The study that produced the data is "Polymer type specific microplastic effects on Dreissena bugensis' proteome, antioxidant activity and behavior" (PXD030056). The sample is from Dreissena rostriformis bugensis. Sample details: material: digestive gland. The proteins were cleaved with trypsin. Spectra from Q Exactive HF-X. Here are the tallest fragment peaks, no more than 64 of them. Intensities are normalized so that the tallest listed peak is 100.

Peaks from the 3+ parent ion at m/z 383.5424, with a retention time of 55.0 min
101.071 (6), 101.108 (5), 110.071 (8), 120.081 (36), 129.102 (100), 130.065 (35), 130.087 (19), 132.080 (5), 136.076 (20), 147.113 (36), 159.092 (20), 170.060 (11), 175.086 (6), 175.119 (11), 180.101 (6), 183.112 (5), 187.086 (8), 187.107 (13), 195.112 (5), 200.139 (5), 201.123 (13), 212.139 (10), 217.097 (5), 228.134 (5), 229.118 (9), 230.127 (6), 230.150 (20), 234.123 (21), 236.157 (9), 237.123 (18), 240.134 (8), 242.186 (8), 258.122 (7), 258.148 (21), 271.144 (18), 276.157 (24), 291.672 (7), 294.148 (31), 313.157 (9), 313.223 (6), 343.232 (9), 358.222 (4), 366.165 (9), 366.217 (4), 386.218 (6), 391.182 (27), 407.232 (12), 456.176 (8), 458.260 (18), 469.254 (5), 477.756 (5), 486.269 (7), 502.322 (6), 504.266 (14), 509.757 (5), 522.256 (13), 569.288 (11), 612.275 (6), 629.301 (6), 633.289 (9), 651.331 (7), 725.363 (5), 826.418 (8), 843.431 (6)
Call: LKAWQDIM(ox)K
Posterior probability: 0.99
Elemental formula: C52H85N13O14S; Calculated mass: 1147.6060 Da; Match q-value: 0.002; Source protein: Large ribosomal subunit protein uL4 C-terminal domain-containing protein (DPMN_106586, A0A9D4QJX5); Location: 172-180; Measured neutral mass: 1147.605 Da
Labelled peaks:
147.113,y1
294.148,y2
407.232,y3
522.256,y4
242.186,b2
313.223,b3
129.102,y1-H2O
130.087,y1-NH3
230.150,y2-CH4SO
343.232,y3-CH4SO
458.260,y4-CH4SO
633.289,y5-NH3
843.431,y7-CH4SO
509.757,y8-NH3(2+)
725.363,b6-NH3
101.071,Imm-Q
101.108,Imm-K
159.092,Imm-W